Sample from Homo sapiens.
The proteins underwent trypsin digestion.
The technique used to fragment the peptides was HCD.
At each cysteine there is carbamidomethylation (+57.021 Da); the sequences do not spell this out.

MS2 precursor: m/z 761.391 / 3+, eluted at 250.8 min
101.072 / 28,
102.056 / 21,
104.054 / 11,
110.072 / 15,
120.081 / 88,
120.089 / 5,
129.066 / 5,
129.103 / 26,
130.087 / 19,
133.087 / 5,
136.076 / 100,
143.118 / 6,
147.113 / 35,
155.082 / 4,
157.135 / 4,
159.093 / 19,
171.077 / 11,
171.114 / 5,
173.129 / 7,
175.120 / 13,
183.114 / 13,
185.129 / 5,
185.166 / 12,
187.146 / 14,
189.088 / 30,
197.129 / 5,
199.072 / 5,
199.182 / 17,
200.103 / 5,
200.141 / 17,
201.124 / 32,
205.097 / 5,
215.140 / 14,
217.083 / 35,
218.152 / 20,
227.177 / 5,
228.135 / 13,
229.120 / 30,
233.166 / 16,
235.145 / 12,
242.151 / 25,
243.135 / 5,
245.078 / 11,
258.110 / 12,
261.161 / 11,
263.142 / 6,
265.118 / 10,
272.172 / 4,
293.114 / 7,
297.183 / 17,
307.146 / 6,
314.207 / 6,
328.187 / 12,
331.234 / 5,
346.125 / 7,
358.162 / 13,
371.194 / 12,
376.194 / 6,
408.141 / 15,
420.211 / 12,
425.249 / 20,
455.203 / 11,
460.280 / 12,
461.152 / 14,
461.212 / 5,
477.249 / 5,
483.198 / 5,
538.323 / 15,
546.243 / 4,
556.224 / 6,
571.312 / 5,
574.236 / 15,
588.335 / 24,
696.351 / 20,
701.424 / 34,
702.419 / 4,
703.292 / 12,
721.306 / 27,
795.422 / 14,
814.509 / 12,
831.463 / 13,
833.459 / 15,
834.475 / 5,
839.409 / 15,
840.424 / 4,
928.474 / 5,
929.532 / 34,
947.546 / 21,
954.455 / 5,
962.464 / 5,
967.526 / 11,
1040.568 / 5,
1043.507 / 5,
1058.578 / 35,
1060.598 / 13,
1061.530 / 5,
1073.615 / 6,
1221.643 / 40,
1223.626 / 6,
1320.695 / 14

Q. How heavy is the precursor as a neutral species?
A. Multiplying (m/z − 1.00728) by 3 gives a neutral mass of 2281.151 Da.

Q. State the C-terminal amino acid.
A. Lysine, written K.

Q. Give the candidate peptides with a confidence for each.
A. SEEDLFLQVYEDLIQELAK
Reliability: confident
Also possible: none in contention

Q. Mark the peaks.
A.
y1 147.113
y2 218.152
y3 331.234
y4 460.280
y5 588.335
y6 701.424
y7 814.509
y8 929.532
y9 1058.578
y10 1221.643
y11 1320.695
b2 217.083
b3 346.125
b4 461.152
b5 574.236
b6 721.306
b8 962.464
b9 1061.530
y1-H2O 129.103
y1-NH3 130.087
y2-H2O 200.141
y2-NH3 201.124
y3-NH3 314.207
y5-NH3 571.312
y9-H2O 1040.568
b2-H2O 199.072
b5-H2O 556.224
b6-H2O 703.292
b9-H2O 1043.507
a2 189.088
a5 546.243
internal LA-CO 157.135
internal LA 185.129
internal LI-CO 199.182
internal EL-CO 215.140
internal LI 227.177
internal QV 228.135
internal DL 229.120
internal LF-CO 233.166
internal VY-CO 235.145
internal LQ 242.151
internal EL 243.135
internal ED 245.078
internal QE 258.110
internal LF 261.161
internal VY 263.142
internal YE-CO 265.118
internal YE 293.114
internal EDL 358.162
internal IQE 371.194
internal YED 408.141
immonium Q 101.072
immonium E 102.056
immonium F 120.081
immonium Y 136.076